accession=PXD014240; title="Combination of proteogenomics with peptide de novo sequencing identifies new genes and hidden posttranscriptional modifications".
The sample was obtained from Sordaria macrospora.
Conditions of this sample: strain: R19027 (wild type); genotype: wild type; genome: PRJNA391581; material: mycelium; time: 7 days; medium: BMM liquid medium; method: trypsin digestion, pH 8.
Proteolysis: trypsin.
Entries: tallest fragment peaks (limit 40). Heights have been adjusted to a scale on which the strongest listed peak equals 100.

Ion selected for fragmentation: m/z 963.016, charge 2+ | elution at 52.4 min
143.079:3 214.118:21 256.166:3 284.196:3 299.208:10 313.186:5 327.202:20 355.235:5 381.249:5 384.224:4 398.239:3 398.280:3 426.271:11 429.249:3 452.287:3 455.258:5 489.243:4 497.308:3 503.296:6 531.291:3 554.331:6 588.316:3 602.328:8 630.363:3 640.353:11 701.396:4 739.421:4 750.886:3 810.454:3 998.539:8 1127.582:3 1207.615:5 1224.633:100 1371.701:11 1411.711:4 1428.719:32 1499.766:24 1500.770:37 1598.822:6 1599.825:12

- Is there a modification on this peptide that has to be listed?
  No modification to report.

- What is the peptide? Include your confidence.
  * AAALVAGFPESTAVHTLNR - 99%

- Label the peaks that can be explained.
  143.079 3 b2
214.118 21 b3
256.166 3 internal-AAL
284.196 3 internal-ALV
299.208 10 a4
313.186 5 unassigned
327.202 20 b4
355.235 5 internal-AALV
381.249 5 unassigned
384.224 4 unassigned
398.239 3 unassigned
398.280 3 unassigned
426.271 11 b5
429.249 3 unassigned
452.287 3 unassigned
455.258 5 unassigned
489.243 4 unassigned
497.308 3 b6
503.296 6 y4
531.291 3 unassigned
554.331 6 b7
588.316 3 unassigned
602.328 8 unassigned
630.363 3 unassigned
640.353 11 y5
701.396 4 b8
739.421 4 y6
750.886 3 unassigned
810.454 3 y7
998.539 8 y9
1127.582 3 y10
1207.615 5 y11-NH3
1224.633 100 y11
1371.701 11 y12
1411.711 4 y13-NH3
1428.719 32 y13
1499.766 24 y14
1500.770 37 y14 isotope
1598.822 6 y15
1599.825 12 unassigned

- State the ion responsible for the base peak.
  What appears at m/z 1224.633 is y11, namely the last 11 residues (PESTAVHTLNR), charge 1+.

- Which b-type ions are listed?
  b2, b3, b4, b5, b6, b7 and b8.

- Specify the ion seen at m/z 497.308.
  What appears at m/z 497.308 is b6, namely the first 6 residues (AAALVA), charge 1+.